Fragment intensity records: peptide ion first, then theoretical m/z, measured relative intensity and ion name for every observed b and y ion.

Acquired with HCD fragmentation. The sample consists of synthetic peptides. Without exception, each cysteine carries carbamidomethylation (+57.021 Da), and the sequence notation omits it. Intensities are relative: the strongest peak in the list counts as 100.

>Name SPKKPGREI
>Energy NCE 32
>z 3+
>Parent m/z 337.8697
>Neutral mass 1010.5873
#MZ,Int.,label
157.097,12,b3^2
185.092,4,b2
286.164,10,y5^2
313.187,3,b3
350.211,3,y6^2
414.259,9,y7^2
417.246,2,y3
462.785,6,y8^2
474.267,20,y4
571.320,100,y5
699.415,22,y6
827.510,5,y7
//

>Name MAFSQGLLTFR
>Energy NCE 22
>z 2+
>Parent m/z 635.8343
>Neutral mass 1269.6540
#MZ,Int.,label
175.119,10,y1
203.085,66,b2
322.187,20,y2
350.153,45,b3
417.745,9,y7^2
423.235,46,y3
437.185,19,b4
461.261,6,y8^2
534.795,97,y9^2
536.319,48,y4
565.244,22,b5
570.314,15,y10^2
622.265,6,b6
649.403,16,y5
706.425,100,y6
735.349,13,b7
834.483,45,y7
848.433,13,b8
921.515,86,y8
949.481,5,b9
1068.584,56,y9
1096.550,1,b10
1139.621,14,y10
//

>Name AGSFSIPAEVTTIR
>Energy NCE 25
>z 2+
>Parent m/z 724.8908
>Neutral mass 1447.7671
#MZ,Int.,label
216.098,2,b3
363.166,3,b4
443.753,3,y8^2
450.198,4,b5
490.298,2,y4
500.295,1,y9^2
563.282,7,b6
589.367,2,y5
718.409,1,y6
789.446,2,y7
886.499,100,y8
999.583,5,y9
1086.615,6,y10
//

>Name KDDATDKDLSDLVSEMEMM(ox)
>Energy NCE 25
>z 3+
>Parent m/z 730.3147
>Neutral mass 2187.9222
#MZ,Int.,label
166.053,100,y1
244.129,1,b2
297.094,61,y2
426.136,4,y3
501.741,1,b9^2
531.241,3,b5
557.177,5,y4
602.770,7,b11^2
646.268,3,b6
659.312,12,b12^2
686.219,1,y5
708.846,24,b13^2
752.362,5,b14^2
773.251,8,y6
774.363,3,b7
816.884,24,b15^2
882.404,18,b16^2
946.925,61,b17^2
1002.474,3,b9
1012.445,26,b18^2
1416.685,1,b13
//